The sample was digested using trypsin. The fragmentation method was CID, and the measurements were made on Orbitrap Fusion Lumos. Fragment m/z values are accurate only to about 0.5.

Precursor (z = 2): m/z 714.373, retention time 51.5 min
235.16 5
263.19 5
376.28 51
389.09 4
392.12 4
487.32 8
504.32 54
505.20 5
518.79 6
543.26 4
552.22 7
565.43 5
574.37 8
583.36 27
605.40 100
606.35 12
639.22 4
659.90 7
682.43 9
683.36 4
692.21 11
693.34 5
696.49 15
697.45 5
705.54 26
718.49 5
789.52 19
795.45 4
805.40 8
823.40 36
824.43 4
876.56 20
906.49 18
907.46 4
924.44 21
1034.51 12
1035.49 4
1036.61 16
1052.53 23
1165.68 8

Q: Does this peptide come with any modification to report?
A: Modified: yes (carbamidomethylation on C4 and a TMT 6/10/11-plex tag on K10).

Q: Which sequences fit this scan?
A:
  YVEC(+57.02)SALTQK(+229.16) [0.99]

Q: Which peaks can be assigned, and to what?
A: 235.16 a2, 263.19 b2, 376.28 y1, 392.12 b3, 487.32 y2-17, 504.32 y2, 505.20 y2 iso1, 518.79 y7^2, 552.22 b4, 574.37 y8-18^2, 583.36 y8^2, 605.40 y3, 606.35 y3 iso1, 639.22 b5, 692.21 b6-18, 693.34 b6-18 iso1, 705.54 p-18^2, 718.49 y4, 789.52 y5, 795.45 a7, 805.40 b7-18, 823.40 b7, 824.43 b7 iso1, 876.56 y6, 906.49 b8-18, 907.46 b8-18 iso1, 924.44 b8, 1034.51 b9-18, 1036.61 y7, 1052.53 b9, 1165.68 y8

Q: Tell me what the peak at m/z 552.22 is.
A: That peak, m/z 552.22, is b4: the first 4 residues (YVEC), charge 1+.

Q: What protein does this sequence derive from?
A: Cell division control protein 42 homolog (CDC42, P60953), residues 154 to 163 (shared; other genes: 1).

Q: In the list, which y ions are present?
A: y1, y2, y3, y4, y5, y6, y7 and y8.

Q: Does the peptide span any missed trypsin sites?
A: No missed cleavages.